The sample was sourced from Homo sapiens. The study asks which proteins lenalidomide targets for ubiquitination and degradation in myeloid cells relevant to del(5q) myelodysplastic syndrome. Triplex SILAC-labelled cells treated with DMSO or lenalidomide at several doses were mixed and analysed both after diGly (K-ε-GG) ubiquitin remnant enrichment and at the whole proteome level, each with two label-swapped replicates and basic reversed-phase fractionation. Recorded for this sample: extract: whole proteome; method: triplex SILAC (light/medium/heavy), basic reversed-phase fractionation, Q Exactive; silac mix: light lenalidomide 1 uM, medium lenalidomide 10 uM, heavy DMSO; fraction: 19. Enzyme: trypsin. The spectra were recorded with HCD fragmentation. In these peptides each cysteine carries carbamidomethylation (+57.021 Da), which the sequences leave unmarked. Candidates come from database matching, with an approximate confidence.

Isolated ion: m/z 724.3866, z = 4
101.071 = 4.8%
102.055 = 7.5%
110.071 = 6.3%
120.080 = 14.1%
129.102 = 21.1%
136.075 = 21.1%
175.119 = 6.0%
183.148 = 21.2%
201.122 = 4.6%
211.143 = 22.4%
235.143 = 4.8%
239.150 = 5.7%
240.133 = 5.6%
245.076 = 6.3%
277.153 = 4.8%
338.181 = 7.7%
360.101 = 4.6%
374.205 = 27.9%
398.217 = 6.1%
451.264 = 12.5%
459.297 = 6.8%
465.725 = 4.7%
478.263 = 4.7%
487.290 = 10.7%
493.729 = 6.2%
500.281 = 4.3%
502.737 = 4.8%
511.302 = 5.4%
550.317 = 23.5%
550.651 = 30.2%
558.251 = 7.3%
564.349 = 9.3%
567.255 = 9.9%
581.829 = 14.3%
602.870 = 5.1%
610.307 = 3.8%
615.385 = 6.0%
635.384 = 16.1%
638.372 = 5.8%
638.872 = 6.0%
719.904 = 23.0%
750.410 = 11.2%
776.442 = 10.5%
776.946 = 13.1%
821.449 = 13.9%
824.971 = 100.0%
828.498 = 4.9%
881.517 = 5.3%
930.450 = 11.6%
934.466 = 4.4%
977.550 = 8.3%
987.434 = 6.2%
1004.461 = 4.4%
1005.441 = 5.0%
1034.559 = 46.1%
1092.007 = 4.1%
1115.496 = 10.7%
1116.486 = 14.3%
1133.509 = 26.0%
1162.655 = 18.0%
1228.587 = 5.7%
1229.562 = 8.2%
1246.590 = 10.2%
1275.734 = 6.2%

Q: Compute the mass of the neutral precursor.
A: Multiplying (m/z − 1.00728) by 4 gives a neutral mass of 2893.517 Da.

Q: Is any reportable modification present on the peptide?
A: No.

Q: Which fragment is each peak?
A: 175.12 = y1 +R, 338.18 = y2 +Y, 451.26 = y3 +L, 564.35 = y4 +L, 635.38 = y5 +A, 750.41 = y6 +D, 821.45 = y7 +A, 1034.56 = y10 +GGV, 1162.66 = y11 +K, 581.83 = y11++, 1275.73 = y12 +L, 638.37 = y12++, 719.90 = y13++ +Y, 776.44 = y14++ +L, 824.97 = y15++ +P, 550.32 = y15+++, 881.52 = y16++ +I, 1004.46 = b8, 502.74 = b8++, 1133.51 = b9 +E, 567.26 = b9++, 1246.59 = b10 +I, 239.15 = b2-H2O, 240.13 = b2-NH3, 120.08 = b2-H2O++, 500.28 = b4-NH3, 987.43 = b8-NH3, 493.73 = b8-H2O++, 1115.50 = b9-H2O, 1116.49 = b9-NH3, 558.25 = b9-H2O++, 1228.59 = b10-H2O, 1229.56 = b10-NH3, 101.07 = a1, 183.15 = int IP-CO, 211.14 = int IP, 245.08 = int ED, 277.15 = int LY, 360.10 = int EDD, 374.21 = int PLY, 487.29 = int IPLY, 615.39 = int PLYLK, 102.06 = E immonium, 136.08 = Y immonium, 550.65 = y15+++ isotope, 638.87 = y12++ isotope, 776.95 = y14++ isotope

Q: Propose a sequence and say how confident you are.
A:
1) QKLFQEDDEIPLYLKGGVADALLYR 99%
Likely interfering peptide: IFHLPPQEDTYVEVDLEHEWTIPSHMPFSK, 5+, precursor 725.15. Ions: 398.22 = b3, 478.26 = y4, 511.30 = b4, 930.45 = y8